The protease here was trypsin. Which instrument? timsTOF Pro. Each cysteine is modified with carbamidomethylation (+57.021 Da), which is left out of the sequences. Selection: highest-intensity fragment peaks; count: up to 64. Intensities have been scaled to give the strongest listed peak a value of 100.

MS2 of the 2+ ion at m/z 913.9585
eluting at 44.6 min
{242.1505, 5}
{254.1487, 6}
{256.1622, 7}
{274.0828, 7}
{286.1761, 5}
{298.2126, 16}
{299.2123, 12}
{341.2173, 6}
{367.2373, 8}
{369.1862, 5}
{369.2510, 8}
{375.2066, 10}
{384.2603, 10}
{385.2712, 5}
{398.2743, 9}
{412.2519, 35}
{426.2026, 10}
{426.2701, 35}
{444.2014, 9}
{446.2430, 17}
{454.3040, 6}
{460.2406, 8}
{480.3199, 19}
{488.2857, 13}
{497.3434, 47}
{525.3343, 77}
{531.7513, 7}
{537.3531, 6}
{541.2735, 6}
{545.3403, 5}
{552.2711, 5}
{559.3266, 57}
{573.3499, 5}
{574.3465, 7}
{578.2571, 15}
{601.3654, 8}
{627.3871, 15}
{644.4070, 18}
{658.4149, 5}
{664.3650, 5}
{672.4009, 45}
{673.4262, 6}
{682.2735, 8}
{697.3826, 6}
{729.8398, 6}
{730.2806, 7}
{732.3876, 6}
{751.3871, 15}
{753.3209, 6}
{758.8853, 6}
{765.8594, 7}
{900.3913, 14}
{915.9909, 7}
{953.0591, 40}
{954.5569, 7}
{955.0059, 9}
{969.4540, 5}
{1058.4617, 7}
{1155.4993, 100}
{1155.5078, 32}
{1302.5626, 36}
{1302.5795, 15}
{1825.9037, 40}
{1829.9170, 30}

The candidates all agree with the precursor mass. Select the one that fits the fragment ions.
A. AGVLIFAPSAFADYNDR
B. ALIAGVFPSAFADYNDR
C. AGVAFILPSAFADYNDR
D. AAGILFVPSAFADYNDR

Option B, ALIAGVFPSAFADYNDR.

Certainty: 99%
Peak annotations: 242.1505 = int IAG; 298.2126 = b3; 341.2173 = int IAGV; 369.2510 = b4; 398.2743 = a5; 426.2701 = b5; 497.3434 = a6; 525.3343 = b6; 578.2571 = y10++; 672.4009 = b7; 682.2735 = y5; 729.8398 = y13++; 753.3209 = y6; 900.3913 = y7; 1058.4617 = y9; 1155.5078 = y10; 1302.5795 = y11